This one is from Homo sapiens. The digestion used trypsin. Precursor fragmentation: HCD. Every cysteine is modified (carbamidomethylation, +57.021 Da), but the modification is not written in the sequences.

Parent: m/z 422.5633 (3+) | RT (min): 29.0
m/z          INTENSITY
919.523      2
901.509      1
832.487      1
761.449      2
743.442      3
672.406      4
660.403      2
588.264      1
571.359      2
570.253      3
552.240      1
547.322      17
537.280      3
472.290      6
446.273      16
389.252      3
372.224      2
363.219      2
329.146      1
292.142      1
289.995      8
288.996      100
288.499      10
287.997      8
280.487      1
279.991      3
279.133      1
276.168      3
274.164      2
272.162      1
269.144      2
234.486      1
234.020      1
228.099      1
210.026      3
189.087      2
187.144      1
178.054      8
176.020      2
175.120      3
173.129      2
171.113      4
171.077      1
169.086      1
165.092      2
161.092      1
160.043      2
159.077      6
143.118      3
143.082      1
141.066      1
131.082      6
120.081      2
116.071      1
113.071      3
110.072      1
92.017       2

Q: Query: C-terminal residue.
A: Arginine (R)

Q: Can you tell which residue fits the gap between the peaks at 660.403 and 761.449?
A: With a residue mass of 101.048, threonine (T) matches the gap of 101.046.

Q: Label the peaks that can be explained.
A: 175.12 = y1; 276.17 = y2; 389.25 = y3; 446.27 = y4; 547.32 = y5; 274.16 = y5++; 660.40 = y6; 761.45 = y7; 832.49 = y8; 919.52 = y9; 159.08 = b2; 372.22 = y3-NH3; 743.44 = y7-H2O; 901.51 = y9-H2O; 141.07 = b2-H2O; 228.10 = b3-H2O; 329.15 = b4-H2O; 588.26 = b7-H2O; 131.08 = a2; 272.16 = int LTG

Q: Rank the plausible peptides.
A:
#1 GTSTSATLTGLTR (prob. 99%)

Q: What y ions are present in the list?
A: y1, y2, y3, y4, y5, y6, y7, y8 and y9.

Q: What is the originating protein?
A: Fibronectin (FN1, P02751), residues 2243 to 2255.